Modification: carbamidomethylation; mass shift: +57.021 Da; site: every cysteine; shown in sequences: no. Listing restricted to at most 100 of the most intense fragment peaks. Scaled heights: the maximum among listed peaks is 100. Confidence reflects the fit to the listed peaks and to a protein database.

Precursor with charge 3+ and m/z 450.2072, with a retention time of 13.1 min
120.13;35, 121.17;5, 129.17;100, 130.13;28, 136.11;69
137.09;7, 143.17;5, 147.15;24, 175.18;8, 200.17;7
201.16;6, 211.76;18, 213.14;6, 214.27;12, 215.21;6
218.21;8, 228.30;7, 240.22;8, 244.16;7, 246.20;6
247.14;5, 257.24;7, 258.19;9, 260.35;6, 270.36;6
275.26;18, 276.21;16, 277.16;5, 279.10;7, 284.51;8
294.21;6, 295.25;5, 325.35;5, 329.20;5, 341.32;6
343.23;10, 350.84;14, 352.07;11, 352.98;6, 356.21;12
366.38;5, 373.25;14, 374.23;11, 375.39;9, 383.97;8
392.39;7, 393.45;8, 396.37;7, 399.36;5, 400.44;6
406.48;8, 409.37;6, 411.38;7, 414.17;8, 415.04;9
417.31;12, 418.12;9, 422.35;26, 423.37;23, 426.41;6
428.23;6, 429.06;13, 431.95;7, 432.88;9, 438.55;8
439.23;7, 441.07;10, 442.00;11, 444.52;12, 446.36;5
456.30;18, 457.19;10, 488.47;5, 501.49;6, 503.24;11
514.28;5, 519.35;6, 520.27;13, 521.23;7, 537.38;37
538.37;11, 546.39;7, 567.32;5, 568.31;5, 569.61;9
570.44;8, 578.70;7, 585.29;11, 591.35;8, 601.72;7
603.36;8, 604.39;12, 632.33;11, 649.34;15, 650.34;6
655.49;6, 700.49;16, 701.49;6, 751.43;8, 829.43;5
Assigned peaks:
Imm-F	120.13
y1-H2O	129.17
Imm-Y	136.11
y1	147.15
y3²⁺	211.76
b2-H2O	240.22
y2-H2O	257.24
b2	258.19
y2	275.26
y5²⁺	350.84
b3-NH3	356.21
b3	373.25
y3	422.35
parent-H2O³⁺	444.52
b4-NH3	503.24
y4-H2O	519.35
b4	520.27
y4	537.38
y4 13C	538.37
y8²⁺	546.39
b5	649.34
b5 13C	650.34
y5	700.49
y5 13C	701.49
y6	829.43
Top hit: KEDM[Oxidation]EYDFKK (confident, 99%)
Bonds covered: 8 of 9
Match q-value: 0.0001
Protein: ZP domain-containing protein (A0A913X4J0)
Protein positions: 229-238
Order not fixed by the main ion series: K1-E2

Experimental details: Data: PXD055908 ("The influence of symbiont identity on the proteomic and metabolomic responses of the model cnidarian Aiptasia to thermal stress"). Source species: Exaiptasia diaphana. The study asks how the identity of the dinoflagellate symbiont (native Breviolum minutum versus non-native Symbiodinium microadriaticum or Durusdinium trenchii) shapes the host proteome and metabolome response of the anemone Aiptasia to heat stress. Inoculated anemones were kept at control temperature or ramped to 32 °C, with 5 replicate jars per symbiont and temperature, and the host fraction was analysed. Experimental condition: material: host tissue fraction (symbionts removed). Proteins were proteolysed with trypsin. Instrument and fragmentation method: Orbitrap Fusion Lumos, HCD. MS2 resolution: low (0.5 m/z tolerance).